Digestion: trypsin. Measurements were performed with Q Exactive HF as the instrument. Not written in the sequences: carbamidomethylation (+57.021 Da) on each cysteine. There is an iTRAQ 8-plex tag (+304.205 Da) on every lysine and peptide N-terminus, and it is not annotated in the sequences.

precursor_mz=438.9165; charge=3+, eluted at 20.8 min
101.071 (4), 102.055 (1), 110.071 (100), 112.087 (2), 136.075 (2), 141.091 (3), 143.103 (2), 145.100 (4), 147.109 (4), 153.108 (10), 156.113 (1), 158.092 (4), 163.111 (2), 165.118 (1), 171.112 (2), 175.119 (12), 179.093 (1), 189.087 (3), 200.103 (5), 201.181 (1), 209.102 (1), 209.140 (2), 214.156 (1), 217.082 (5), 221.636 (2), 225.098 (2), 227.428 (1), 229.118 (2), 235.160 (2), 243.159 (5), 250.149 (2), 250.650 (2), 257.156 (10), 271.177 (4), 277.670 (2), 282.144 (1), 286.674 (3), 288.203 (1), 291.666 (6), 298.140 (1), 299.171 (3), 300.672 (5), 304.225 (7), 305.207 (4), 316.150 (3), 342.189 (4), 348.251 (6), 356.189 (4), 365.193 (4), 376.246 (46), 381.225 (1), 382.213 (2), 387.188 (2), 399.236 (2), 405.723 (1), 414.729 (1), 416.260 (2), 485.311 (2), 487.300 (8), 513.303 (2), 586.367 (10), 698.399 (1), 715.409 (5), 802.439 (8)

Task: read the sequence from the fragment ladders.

Precursor (3+) at m/z 438.9165: neutral mass 1313.728 Da.

y ladder from the C-terminus, baseline water + proton = 19.018:
y1 175.119: +156.101 = R
y2 288.203: +113.084 = L/I
y3 416.260: +128.057 = Q
y4 487.300: +71.040 = A
y5 586.367: +99.067 = V
y6 715.409: +129.042 = E
y7 802.439: +87.030 = S
From: last y ion; to: whole peptide (MH+); difference: 512.30 = a gap (could be A + H, after taking off the terminal +304.21, in either order)

From the N-terminus, the b series, with one proton (1.007) as its origin:
b1 376.246: +375.239 = A with the terminal +304.21
b2 513.303: +137.057 = H

Peptide matched to the spectrum: AHSEVAQIR, computed mass 1313.736 Da. Caveat: nothing in these steps tells L from I.

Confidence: firm
Annotation: 101.07 -> immonium Q, 102.06 -> immonium E, 110.07 -> immonium H, 112.09 -> immonium R-NH3, 158.09 -> y1-NH3, 171.11 -> int VA, 175.12 -> y1, 189.09 -> int SE-CO, 200.10 -> int AQ, 217.08 -> int SE, 225.10 -> int HS, 229.12 -> int EV, 257.16 -> b2^2+, 271.18 -> y2-NH3, 288.20 -> y2, 291.67 -> b3-H2O^2+, 298.14 -> int SEV-H2O, 299.17 -> int VAQ, 300.67 -> b3^2+, 316.15 -> int SEV, 348.25 -> a1, 356.19 -> b4-H2O^2+, 365.19 -> b4^2+, 376.25 -> b1, 387.19 -> int SEVA, 399.24 -> y3-NH3, 405.72 -> b5-H2O^2+, 414.73 -> b5^2+, 416.26 -> y3, 485.31 -> a2, 487.30 -> y4, 513.30 -> b2, 586.37 -> y5, 715.41 -> y6, 802.44 -> y7